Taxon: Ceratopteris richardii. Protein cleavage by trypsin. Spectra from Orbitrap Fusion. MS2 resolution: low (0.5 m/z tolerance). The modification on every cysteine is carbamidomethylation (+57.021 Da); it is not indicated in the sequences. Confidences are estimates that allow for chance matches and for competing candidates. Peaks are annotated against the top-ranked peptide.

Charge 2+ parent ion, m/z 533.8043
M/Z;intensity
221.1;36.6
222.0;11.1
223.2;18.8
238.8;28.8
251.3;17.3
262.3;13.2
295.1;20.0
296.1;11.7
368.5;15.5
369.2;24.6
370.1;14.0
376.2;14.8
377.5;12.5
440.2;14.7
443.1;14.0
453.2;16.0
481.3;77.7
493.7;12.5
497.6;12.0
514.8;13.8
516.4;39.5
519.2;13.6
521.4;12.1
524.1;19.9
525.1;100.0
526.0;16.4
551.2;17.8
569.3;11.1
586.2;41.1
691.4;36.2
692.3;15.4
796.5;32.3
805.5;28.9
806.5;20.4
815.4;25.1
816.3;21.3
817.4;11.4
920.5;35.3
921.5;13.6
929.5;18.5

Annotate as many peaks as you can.
262.3: y2 +DK
376.2: y3 +N
586.2: y5 +PL
796.5: y7 +PI
481.3: b4
691.4: b6 +PL
805.5: b7 +N
920.5: b8 +D
569.3: y5-NH3
525.1: precursor-H2O²⁺
692.3: b6 isotope
921.5: b8 isotope

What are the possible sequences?
NRPIPLNDK (0.99)

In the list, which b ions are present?
b4, b6, b7 and b8.

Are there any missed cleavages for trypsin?
None present.

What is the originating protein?
Uncharacterized protein (KP509_07G094800, A0A8T2UES5), residues 407 to 415.

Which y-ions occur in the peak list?
y2, y3, y5 and y7.